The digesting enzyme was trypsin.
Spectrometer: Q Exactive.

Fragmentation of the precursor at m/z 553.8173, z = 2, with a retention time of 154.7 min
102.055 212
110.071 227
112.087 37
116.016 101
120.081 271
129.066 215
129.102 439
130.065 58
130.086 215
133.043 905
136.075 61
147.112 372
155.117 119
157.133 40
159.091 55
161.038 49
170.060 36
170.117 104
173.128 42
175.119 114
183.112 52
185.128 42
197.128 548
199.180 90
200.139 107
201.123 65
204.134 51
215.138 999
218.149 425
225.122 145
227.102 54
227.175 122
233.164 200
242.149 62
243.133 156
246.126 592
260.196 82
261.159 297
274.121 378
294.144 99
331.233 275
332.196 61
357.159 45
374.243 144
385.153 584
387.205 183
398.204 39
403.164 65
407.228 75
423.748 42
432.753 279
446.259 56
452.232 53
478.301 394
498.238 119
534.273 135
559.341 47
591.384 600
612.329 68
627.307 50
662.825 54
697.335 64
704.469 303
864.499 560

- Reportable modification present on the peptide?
  Yes, the peptide has carbamidomethylation on C3.

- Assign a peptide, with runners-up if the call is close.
  EIC(+57.02)IIFLAK (confidence 0.99)

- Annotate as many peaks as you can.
  a(1)	102.055
immonium F	120.081
y(1)-H2O	129.102
y(1)-NH3	130.086
immonium C(cam)	133.043
y(1)	147.112
LA-CO internal	157.133
LA internal	185.128
II-CO internal	199.180
y(2)-H2O	200.139
y(2)-NH3	201.123
a(2)	215.138
y(2)	218.149
b(2)-H2O	225.122
II internal	227.175
IF-CO internal	233.164
b(2)	243.133
IC(+57.02)-CO internal	246.126
IF internal	261.159
IC(+57.02) internal	274.121
y(3)	331.233
FLA internal	332.196
IIF internal	374.243
b(3)-H2O	385.153
IC(+57.02)I internal	387.205
b(3)	403.164
y(7)^2+	432.753
y(4)	478.301
b(4)-H2O	498.238
C(+57.02)IIF internal	534.273
y(5)	591.384
y(6)	704.469
y(7)	864.499

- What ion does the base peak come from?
  It is a(2) at m/z 215.138: the first 2 residues (EI), charge 1+, minus CO.